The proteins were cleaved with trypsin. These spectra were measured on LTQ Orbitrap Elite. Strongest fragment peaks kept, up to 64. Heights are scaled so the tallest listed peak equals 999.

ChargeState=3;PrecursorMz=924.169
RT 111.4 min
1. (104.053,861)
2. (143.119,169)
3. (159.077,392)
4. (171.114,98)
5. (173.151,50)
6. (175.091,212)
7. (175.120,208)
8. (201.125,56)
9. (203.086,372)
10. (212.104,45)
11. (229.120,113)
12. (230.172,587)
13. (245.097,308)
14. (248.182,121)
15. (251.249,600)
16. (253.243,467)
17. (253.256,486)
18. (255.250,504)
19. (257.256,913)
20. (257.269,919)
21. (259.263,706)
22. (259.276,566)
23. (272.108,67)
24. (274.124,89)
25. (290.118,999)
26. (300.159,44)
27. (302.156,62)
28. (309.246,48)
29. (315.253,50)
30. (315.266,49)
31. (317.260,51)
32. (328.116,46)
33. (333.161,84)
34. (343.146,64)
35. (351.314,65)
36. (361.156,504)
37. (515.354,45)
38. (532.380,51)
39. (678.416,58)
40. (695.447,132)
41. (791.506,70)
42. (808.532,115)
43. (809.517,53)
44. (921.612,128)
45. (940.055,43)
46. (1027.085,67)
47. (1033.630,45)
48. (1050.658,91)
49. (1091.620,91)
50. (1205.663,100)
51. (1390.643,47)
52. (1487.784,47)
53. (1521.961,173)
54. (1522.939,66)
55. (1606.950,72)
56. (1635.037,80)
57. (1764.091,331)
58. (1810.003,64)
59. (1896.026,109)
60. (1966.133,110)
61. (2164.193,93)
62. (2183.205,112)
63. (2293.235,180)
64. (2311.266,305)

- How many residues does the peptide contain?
  20 amino acid residues.

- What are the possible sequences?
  {"SAMAVEESSDEINK(tmt)EILYK(tmt)R": 0.99}

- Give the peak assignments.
  290.118 [b3], 104.053 [M immonium], 230.172 [cleaved tag], 361.156 [b4], 159.077 [b2], 1764.091 [y10], 2311.266 [y15], 175.120 [y1], 2293.235 [y15-H2O], 1521.961 [y8], 695.447 [y3], 921.612 [y5], 808.532 [y4], 1966.133 [y12], 1205.663 [y16 2+], 2164.193 [y14-H2O], 1050.658 [y6], 1091.620 [y14 2+], 274.124 [internal AMA], 333.161 [a4], 1635.037 [y9], 791.506 [y4-NH3], 272.108 [b3-H2O], 1027.085 [y13 2+], 343.146 [b4-H2O], 302.156 [internal MAV], 678.416 [y3-NH3], 809.517 [y9-NH3 2+], 532.380 [y2], 515.354 [y2-NH3], 1033.630 [y6-NH3], 300.159 [internal AVE], 940.055 [y11 2+]

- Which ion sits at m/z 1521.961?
  That peak, m/z 1521.961, is y8: the last 8 residues (NKEILYKR), charge 1+.